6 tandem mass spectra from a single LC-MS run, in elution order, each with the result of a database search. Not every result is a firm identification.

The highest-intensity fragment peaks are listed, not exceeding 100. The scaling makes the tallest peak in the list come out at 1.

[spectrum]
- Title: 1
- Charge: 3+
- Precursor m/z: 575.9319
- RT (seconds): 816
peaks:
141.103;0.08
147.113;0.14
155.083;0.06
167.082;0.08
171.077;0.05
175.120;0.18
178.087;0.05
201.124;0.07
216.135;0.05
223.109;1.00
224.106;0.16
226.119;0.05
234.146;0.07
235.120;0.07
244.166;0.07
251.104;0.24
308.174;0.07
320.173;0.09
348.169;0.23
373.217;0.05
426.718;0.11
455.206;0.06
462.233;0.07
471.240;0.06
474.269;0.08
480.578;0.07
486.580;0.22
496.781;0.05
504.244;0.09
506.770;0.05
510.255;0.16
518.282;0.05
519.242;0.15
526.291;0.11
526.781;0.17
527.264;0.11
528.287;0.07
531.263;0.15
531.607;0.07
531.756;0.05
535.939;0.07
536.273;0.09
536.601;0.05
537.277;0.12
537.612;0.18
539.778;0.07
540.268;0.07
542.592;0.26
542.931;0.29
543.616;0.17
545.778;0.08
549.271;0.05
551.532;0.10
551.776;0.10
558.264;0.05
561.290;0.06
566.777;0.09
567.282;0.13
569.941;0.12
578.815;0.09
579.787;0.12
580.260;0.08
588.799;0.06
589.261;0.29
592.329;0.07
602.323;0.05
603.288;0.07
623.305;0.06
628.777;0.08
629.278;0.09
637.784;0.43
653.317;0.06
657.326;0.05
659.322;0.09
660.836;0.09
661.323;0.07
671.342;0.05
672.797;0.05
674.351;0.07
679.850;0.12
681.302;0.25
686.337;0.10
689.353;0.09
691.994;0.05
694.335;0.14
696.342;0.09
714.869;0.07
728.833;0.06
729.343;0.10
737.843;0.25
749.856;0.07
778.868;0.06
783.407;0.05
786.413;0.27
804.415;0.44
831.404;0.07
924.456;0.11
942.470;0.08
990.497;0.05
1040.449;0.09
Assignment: SYISPHSS(ph)PSQTPTR at M+1 (strong); alternatively SYISPHS(ph)SPSQTPTR at M+1 (very weak)
Mods: phosphorylation on S8 | Calculated mass: 1723.7567 Da | Protein match: Autophagy related 2B (Atg2b, A0A1Y7VNP1) | Protein's organism: Mus musculus | Neutral mass: 1724.774 Da (M+1 peak) | Order taken from the database: S1-Y2, S7-S8, P13-T14
Explained peaks (top candidate): 175.120 y1, 373.217 y3, 474.269 y4, 602.323 y5, 689.353 y6, 786.413 y7, 1040.449 y9, 589.261 y10^2+, 637.784 y11^2+, 681.302 y12^2+, 737.843 y13^2+, 251.104 b2, 671.342 y6-H2O, 942.470 y9-H3PO4, 540.268 y10-H3PO4^2+, 588.799 y11-H3PO4^2+, 628.777 y11-H2O^2+, 629.278 y11-NH3^2+, 728.833 y13-H2O^2+, 223.109 a2, 542.931 prec-H3PO4^3+

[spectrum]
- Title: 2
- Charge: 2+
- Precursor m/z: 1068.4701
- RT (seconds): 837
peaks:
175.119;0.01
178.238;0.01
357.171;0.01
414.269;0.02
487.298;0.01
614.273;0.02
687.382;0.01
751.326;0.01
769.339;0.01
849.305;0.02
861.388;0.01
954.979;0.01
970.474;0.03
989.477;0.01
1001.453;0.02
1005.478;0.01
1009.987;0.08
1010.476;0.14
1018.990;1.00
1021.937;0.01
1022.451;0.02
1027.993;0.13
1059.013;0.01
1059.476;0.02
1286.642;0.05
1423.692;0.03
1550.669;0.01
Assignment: RMS(ph)QEHPSQASEAELAQR at M+1 (strong)
Mods: phosphorylation on S3 | Calculated mass: 2133.9263 Da | Protein match: Lysosomal-trafficking regulator (Lyst, P97412) | Protein's organism: Mus musculus | Neutral mass: 2134.926 Da (M+1 peak) | Order taken from the database: R1-E5, P7-E12, A13-E14, L15-Q17
Explained peaks: 175.119 y1, 487.298 y4, 687.382 y6, 1286.642 y12, 1423.692 y13, 849.305 b6, 357.171 b3-H3PO4, 614.273 b5-H3PO4, 751.326 b6-H3PO4, 1550.669 b14-H3PO4, 1018.990 prec-H3PO4^2+

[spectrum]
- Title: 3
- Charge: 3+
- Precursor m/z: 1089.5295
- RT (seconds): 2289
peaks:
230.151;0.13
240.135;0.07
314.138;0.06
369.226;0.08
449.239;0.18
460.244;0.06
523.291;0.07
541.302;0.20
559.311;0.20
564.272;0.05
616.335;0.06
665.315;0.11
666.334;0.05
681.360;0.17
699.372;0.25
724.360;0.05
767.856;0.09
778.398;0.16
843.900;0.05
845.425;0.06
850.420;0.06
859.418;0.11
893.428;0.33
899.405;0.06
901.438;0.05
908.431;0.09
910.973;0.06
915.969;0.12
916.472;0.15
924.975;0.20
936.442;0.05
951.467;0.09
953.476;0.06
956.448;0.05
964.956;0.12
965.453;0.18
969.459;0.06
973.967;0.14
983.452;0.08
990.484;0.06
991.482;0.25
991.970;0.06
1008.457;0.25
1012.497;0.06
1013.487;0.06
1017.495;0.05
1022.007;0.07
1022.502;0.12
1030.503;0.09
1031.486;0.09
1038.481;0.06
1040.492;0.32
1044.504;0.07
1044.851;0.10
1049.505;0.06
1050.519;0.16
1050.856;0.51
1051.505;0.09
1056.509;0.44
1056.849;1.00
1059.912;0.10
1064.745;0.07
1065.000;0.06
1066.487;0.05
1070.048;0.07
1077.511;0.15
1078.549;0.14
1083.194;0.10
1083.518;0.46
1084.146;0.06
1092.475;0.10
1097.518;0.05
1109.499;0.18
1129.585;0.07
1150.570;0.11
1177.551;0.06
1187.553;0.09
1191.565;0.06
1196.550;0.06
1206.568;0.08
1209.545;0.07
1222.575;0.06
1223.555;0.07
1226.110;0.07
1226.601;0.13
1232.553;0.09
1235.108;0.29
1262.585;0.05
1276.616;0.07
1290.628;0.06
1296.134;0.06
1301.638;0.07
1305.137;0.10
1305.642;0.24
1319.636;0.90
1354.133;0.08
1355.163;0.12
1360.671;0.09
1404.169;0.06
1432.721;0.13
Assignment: ETTKVGTPTDIHS(ph)EKELPITN(deam)DITDSSQK at M+1 (strong)
Mods: phosphorylation on S13 and deamidation on N21 | Calculated mass: 3264.5286 Da | Protein match: Ankyrin-2 (Ank2, Q8C8R3) | Protein's organism: Mus musculus | Neutral mass: 3265.567 Da (M+1 peak) | Order taken from the database: E1-K4, T7-D10, I11-E14, K15-E16, S26-K29
Explained peaks: 449.239 y4, 564.272 y5, 665.315 y6, 778.398 y7, 893.428 y8, 1008.457 y9, 1109.499 y10, 1222.575 y11, 1319.636 y12, 1432.721 y13, 845.425 y15^2+, 1354.133 y24^2+, 460.244 b4, 559.311 b5, 616.335 b6, 1030.503 b10, 973.967 b17^2+, 1022.502 b18^2+, 1092.475 y10-NH3, 1301.638 y12-H2O, 901.438 y16-NH3^2+, 1226.110 y22-H3PO4^2+, 1276.616 y23-H3PO4^2+, 1305.137 y24-H3PO4^2+, 314.138 b3-H2O, 541.302 b5-H2O, 699.372 b7-H2O, 1012.497 b10-H2O, 1013.487 b10-NH3, 843.900 b15-H2O^2+, 908.431 b16-H2O^2+, 924.975 b17-H3PO4^2+, 964.956 b17-H2O^2+, 965.453 b17-NH3^2+, 1070.048 b19-H2O^2+, 1083.194 prec-H2O^3+, 1083.518 prec-NH3^3+, 230.151 internal-TK, 1305.642 y24-H3PO4^2+ isotope

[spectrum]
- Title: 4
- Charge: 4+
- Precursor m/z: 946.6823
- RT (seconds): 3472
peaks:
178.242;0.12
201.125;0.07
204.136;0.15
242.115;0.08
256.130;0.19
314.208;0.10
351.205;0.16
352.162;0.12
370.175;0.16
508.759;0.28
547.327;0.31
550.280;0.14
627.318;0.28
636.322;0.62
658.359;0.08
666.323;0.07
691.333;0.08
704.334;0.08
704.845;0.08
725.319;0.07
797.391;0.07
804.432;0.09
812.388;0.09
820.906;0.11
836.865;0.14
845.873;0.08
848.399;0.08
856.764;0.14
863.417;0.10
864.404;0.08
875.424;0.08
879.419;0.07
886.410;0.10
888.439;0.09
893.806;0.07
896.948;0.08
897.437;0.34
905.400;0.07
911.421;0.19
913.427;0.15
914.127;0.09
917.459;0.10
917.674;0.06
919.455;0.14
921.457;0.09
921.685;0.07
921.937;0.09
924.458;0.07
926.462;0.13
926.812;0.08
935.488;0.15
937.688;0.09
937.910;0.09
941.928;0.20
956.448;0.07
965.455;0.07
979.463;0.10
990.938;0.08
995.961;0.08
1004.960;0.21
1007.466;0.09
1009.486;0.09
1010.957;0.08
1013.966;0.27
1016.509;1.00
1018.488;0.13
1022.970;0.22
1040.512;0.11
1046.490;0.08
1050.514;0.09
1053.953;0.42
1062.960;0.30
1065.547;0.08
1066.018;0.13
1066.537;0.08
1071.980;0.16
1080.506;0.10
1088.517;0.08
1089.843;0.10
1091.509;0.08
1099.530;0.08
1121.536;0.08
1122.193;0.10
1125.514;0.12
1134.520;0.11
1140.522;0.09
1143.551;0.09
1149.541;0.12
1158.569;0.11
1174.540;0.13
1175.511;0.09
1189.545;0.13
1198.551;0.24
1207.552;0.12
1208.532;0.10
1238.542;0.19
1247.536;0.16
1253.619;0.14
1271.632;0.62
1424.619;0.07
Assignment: EGS(ph)PLKEESLAREDS(ph)PLGSPGSQPGTPDEQPVFGK at M+1 (weak); alternatively EGS(ph)PLKEES(ph)LAREDSPLGSPGSQPGTPDEQPVFGK at M+1 (very weak); alternatively EGSPLKEES(ph)LAREDS(ph)PLGSPGSQPGTPDEQPVFGK at M+1 (very weak)
Protein match: Ermin (Ermn, Q5EBJ4) | Protein's organism: Mus musculus | Neutral mass: 3782.700 Da (M+1 peak)
Explained peaks (top candidate): 204.136 y2, 351.205 y3, 547.327 y5, 804.432 y7, 919.455 y8, 1016.509 y9, 508.759 y9^2+, 1271.632 y12, 636.322 y12^2+, 820.906 y16^2+, 658.359 y6-NH3, 550.280 y10-H2O^2+, 1253.619 y12-H2O, 627.318 y12-H2O^2+, 812.388 y16-NH3^2+, 845.873 b15-H3PO4^2+, 990.938 b17-H2O^2+, 979.463 b18-H3PO4^2+, 1022.970 b19-H3PO4^2+, 1062.960 b19-H2O^2+, 1207.552 b23-H3PO4^2+, 1247.536 b23-H2O^2+, 921.937 prec-H3PO4^4+, 941.928 prec-H2O^4+, 201.125 internal-SL, 242.115 internal-GSP, 256.130 internal-PGT, 370.175 internal-PGSQ

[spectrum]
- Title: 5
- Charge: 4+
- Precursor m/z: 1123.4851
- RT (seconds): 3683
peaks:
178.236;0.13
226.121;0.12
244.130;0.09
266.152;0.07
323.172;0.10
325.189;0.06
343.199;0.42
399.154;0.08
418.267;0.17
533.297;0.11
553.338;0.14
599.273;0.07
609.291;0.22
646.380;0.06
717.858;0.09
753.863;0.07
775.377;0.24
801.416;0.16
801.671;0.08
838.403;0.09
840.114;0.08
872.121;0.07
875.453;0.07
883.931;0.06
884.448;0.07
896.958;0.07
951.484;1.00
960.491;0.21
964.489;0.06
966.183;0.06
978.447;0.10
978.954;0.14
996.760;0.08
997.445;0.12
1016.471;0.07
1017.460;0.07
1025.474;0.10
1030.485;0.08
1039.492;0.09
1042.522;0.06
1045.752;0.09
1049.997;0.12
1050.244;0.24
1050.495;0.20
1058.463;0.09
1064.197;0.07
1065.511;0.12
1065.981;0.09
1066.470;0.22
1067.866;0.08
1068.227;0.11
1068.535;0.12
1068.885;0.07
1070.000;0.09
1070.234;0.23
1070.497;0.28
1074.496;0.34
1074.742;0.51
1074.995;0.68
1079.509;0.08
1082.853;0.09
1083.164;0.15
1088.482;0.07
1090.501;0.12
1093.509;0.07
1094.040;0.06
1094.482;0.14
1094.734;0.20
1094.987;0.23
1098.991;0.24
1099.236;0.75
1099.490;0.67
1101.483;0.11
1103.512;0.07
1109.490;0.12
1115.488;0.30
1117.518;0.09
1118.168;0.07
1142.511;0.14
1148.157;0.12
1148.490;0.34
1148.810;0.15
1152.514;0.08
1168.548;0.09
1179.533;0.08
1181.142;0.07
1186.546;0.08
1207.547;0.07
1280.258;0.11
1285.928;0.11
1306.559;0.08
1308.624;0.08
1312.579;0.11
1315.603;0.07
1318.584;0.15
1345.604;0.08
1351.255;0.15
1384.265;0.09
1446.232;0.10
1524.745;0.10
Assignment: KDVPLGPEDPKEEDGS(ph)FDYS(ph)DEDNKPLQGSQTS(ph)LDGTIK (very weak); alternatively KDVPLGPEDPKEEDGS(ph)FDYS(ph)DEDNKPLQGS(ph)QTSLDGTIK (very weak); alternatively KDVPLGPEDPKEEDGS(ph)FDYS(ph)DEDNKPLQGSQT(ph)SLDGTIK (very weak); alternatively KDVPLGPEDPKEEDGS(ph)FDYSDEDNKPLQGS(ph)QTS(ph)LDGTIK (very weak)
Neutral mass: 4489.911 Da
Explained peaks (top candidate): 418.267 y4, 533.297 y5, 646.380 y6, 1186.546 y11, 1524.745 y14, 244.130 b2, 343.199 b3, 553.338 b5, 951.484 b9, 717.858 b13^2+, 775.377 b14^2+, 753.863 y14-H2O^2+, 1179.533 y21-H3PO4^2+, 226.121 b2-H2O, 325.189 b3-H2O, 838.403 b16-H3PO4^2+, 1098.991 prec-H3PO4^4+, 399.154 internal-GPED, 599.273 internal-PKEED, 609.291 internal-PLGPED, 1099.236 prec-H3PO4^4+ isotope, 1099.490 prec-H3PO4^4+ 2nd isotope

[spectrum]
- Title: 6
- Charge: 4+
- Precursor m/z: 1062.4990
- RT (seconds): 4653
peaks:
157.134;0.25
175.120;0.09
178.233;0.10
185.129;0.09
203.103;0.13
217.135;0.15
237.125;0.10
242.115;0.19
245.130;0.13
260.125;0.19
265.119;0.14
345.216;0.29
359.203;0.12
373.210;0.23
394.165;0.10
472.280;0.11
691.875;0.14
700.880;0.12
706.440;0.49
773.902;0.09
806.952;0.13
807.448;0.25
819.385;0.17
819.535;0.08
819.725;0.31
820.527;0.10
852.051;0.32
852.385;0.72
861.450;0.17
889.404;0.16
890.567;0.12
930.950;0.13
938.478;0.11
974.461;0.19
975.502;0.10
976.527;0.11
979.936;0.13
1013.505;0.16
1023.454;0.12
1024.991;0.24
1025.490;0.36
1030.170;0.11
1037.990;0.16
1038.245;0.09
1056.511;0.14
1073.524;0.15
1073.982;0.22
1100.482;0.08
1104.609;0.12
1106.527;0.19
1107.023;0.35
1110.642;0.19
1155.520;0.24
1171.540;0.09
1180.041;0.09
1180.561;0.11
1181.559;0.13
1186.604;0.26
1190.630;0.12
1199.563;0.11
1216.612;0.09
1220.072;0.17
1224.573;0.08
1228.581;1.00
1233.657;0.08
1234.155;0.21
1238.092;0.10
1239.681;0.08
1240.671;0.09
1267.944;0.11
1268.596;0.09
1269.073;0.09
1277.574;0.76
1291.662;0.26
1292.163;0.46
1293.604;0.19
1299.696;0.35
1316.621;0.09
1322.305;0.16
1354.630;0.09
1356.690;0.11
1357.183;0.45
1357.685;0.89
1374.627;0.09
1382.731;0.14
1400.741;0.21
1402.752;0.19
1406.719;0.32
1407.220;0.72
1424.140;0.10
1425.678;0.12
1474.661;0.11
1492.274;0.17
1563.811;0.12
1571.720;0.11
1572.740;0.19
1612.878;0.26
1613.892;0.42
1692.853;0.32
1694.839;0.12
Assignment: AIYDIERPDLITYEPFYTSGYEDKQERQS(ph)LGESPR at M+1 (moderate); alternatively AIYDIERPDLITYEPFYTSGYEDKQERQSLGES(ph)PR at M+1 (very weak)
Protein match: Actin-binding LIM protein 1 (Ablim1, Q8K4G5) | Protein's organism: Mus musculus | Neutral mass: 4245.967 Da (M+1 peak)
Explained peaks (top candidate): 175.120 y1, 359.203 y3, 979.936 y16^2+, 1023.454 y17^2+, 1073.982 y18^2+, 1155.520 y19^2+, 1277.574 y21^2+, 852.051 y21^3+, 1354.630 y33^3+, 185.129 b2, 861.450 b7, 1073.524 b9, 1186.604 b10, 1299.696 b11, 1400.741 b12, 700.880 b12^2+, 1563.811 b13, 1692.853 b14, 930.950 y16-H3PO4^2+, 974.461 y17-H3PO4^2+, 1024.991 y18-H3PO4^2+, 1106.527 y19-H3PO4^2+, 1180.041 y20-H3PO4^2+, 1228.581 y21-H3PO4^2+, 1269.073 y21-NH3^2+, 1374.627 y23-H3PO4^2+, 1056.511 b9-NH3, 1382.731 b12-H2O, 691.875 b12-H2O^2+, 773.902 b13-NH3^2+, 157.134 a2, 394.165 internal-TYE, 852.385 y21^3+ isotope, 1025.490 y18-H3PO4^2+ isotope, 1107.023 y19-H3PO4^2+ isotope

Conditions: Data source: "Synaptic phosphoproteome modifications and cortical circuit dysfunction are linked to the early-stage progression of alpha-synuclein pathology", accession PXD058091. Taxonomy: Mus musculus. Recorded for this sample: strain: C57; material: sensorimotor cortex homogenate; treatment: alpha-synuclein preformed fibrils; time: 3 months post-injection; extract: phosphopeptide enrichment (PolyMAC). The proteins were cleaved with trypsin. Note that the data were acquired on Orbitrap Fusion Lumos with HCD fragmentation.